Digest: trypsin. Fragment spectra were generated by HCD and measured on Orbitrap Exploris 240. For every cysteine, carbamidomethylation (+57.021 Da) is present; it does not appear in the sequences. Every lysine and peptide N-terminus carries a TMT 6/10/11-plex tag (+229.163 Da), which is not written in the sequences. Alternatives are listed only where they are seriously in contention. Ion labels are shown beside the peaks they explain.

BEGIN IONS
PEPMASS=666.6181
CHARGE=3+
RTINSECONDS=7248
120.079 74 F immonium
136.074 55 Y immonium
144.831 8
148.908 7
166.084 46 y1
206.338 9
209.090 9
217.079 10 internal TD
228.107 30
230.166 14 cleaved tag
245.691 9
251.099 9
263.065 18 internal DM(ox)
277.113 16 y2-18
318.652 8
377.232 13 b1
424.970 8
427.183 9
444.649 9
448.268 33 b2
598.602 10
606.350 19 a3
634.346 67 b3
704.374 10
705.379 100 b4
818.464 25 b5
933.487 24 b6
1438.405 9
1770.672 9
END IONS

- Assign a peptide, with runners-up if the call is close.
  FAWAIDM(ox)TDEDYEF
Certainty: 0.99

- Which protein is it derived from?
  DNA topoisomerase 1 (Top1, Q04750), residues 754 to 767 (other genes whose proteins hold it: 1).